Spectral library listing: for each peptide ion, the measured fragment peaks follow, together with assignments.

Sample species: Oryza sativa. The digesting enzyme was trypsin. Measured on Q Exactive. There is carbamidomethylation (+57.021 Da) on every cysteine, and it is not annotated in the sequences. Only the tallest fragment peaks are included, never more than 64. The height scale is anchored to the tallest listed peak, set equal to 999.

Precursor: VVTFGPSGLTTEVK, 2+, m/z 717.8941
101.072 103
110.071 140
113.060 86
120.081 576 = Imm-F
136.075 145
147.101 807
147.112 160 = y1
149.081 118
154.567 79
155.082 84 = internal GP
169.098 147
169.133 127
171.149 999 = a2
199.145 733 = b2
201.124 184 = internal VT
221.129 731
246.180 107 = y2
249.124 156
282.181 392 = b3-18
300.189 263 = b3
405.215 123
466.253 129 = y9^2
577.320 144 = y5
586.324 101
696.681 97
813.446 130
931.500 494 = y9
988.523 703 = y10
1003.496 105
1004.511 121
1135.589 139 = y11
1142.719 141
1166.565 180
1226.406 98
1236.633 185 = y12
1390.307 86
Confidence: 0.99

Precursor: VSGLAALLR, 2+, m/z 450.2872
101.060 37
101.071 29
102.055 35
104.053 65
113.060 145
116.269 26
120.081 670
129.055 58
129.091 185
131.070 788
133.085 34
136.075 54
138.096 184
143.118 56
147.102 999
149.081 620
149.488 30
156.844 31
159.113 131 = a2
162.092 42
166.086 49
175.116 288 = y1
182.080 40
185.117 63
187.095 38
187.109 48 = b2
203.128 265
205.106 170
207.113 62
217.137 34
221.138 187
223.117 144
226.119 41 = b3-18
244.129 32 = b3
277.165 57
337.734 27
385.252 52
472.320 37 = y4
500.376 27
532.326 47
543.362 184 = y5
564.899 34
663.363 56
713.472 182 = y7
750.394 47
751.397 59
789.793 34
800.505 212 = y8
801.487 41
Confidence: 0.99